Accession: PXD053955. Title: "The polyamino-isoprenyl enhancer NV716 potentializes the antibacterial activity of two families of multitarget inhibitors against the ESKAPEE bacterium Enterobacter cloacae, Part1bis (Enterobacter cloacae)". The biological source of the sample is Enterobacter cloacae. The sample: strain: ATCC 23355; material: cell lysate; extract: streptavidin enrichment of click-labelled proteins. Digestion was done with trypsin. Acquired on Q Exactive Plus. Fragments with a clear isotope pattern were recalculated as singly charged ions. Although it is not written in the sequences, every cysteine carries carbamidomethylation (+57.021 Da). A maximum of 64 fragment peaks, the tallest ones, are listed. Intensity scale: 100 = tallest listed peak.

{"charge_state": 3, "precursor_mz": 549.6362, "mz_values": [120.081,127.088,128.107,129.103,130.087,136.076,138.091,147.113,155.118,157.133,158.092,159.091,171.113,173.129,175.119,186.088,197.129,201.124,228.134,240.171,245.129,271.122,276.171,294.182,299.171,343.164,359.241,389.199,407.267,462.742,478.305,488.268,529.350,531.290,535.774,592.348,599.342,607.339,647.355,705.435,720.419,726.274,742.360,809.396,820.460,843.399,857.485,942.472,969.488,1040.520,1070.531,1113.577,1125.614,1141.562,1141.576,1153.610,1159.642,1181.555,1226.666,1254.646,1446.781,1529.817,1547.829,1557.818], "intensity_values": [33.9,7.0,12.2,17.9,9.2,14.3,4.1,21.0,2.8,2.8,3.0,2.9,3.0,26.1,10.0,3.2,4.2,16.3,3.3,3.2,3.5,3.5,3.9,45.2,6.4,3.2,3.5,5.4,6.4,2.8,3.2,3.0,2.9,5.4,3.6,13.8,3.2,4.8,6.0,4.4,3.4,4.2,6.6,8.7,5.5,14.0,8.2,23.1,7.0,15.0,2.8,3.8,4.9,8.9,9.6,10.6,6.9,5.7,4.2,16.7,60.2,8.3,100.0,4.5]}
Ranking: {"VTMRPLEDINAIFK": "tentative", "VTMRPIEDINAIFK": "tentative"}
Mass alone cannot separate the I and L versions.
Neutral mass: 1645.887 Da
Peaks accounted for for the first candidate: 120.081 is Imm-F; 129.103 is y1-H2O; 130.087 is y1-NH3; 147.113 is y1; 158.092 is NA-CO internal; 173.129 is a2; 186.088 is NA internal; 201.124 is b2; 228.134 is IN internal; 276.171 is y2-H2O; 294.182 is y2; 299.171 is INA internal; 343.164 is DIN internal; 389.199 is TMR internal; 407.267 is y3; 462.742 is b8-H2O^2+; 478.305 is y4; 488.268 is b4; 592.348 is y5; 705.435 is y6; 820.460 is y7; 942.472 is b8; 1159.642 is y10; 1446.781 is y12; 1529.817 is y13-H2O; 1547.829 is y13